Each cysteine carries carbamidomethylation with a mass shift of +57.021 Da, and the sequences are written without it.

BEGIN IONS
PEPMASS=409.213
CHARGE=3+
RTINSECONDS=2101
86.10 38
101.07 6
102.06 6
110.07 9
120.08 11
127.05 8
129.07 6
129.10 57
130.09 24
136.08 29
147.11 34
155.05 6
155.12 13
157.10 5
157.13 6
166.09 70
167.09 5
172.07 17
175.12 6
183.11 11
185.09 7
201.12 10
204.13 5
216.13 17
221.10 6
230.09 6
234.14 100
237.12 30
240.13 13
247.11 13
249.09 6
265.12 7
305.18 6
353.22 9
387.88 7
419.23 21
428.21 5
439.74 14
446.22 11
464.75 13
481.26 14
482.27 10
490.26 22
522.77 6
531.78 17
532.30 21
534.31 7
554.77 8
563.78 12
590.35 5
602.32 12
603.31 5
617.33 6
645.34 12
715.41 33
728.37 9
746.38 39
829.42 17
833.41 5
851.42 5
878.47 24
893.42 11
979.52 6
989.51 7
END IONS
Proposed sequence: VM(ox)TYLRPDSK, probability 0.99
Elemental formula: C53H88N14O17S; Matched intensity: 65%; Cleavages seen: 8 of 9; Protein match: S-adenosylmethionine synthase (metK, D8DT36); Protein positions: 157-166; Taxon: Segatella baroniae; Neutral mass: 1224.617 Da; Residues the ladder does not order: P7-D8
Interpreted peaks: 234.14 [y2] | 166.09 [y3-18^2] | 129.10 [y1-18] | 86.10 [imm(L/I)] | 147.11 [y1] | 715.41 [y6] | 237.12 [int TY-28] | 136.08 [imm(Y)] | 878.47 [y7] | 130.09 [y1-17] | 490.26 [y8^2] | 531.78 [y9-64^2] | 216.13 [y2-18] | 481.26 [y8-18^2] | 439.74 [y7^2] | 247.11 [b2] | 563.78 [y9^2] | 602.32 [y5] | 183.11 [b2-64] | 446.22 [y4] | 482.27 [int LRPD] | 554.77 [y9-18^2] | 265.12 [int TY] | 534.31 [int TYLR] | 387.88 [parent-64^3] | 221.10 [int M(ox)T-28] | 249.09 [int M(ox)T] | 979.52 [y8] | 428.21 [y4-18]

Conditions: Sample: Segatella baroniae B14. Sample conditions: strain: B14; material: cells; medium: M2-B. Cleavage enzyme: trypsin. Run on Q Exactive HF, fragmented with HCD.